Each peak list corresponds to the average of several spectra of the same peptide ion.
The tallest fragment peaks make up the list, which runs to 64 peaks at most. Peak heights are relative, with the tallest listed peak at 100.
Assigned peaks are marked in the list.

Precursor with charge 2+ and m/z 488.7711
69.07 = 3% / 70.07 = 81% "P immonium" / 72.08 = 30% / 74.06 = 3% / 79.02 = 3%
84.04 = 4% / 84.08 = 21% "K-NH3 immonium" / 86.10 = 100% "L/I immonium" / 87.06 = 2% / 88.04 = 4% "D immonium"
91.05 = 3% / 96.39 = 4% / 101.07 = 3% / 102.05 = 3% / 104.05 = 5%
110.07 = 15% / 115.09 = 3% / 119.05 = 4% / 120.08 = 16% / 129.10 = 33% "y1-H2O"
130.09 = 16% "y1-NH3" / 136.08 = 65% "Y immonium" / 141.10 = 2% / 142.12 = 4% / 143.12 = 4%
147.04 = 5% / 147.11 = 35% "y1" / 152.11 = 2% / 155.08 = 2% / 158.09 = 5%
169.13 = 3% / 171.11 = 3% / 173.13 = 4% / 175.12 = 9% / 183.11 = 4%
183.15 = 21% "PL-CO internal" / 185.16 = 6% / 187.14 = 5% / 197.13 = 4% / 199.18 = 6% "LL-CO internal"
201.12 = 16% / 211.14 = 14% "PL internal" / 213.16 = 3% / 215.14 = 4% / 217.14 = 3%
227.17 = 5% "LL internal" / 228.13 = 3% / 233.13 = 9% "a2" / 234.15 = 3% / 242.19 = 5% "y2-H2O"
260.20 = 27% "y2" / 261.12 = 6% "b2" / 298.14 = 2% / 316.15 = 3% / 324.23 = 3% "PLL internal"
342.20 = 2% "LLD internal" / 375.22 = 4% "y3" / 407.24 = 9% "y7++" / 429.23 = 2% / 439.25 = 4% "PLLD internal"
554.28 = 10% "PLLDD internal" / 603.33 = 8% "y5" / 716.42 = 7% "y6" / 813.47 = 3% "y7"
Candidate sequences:
#1 YPLLDDIK - 99%
Molecular formula: C46H73N9O14
Calculated mass: 975.5277 Da
Protein match: DNA adenine methylase (dam, P0AEE8)
Protein positions: 15-22

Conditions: This one is from Escherichia coli. Fragmentation was carried out by HCD.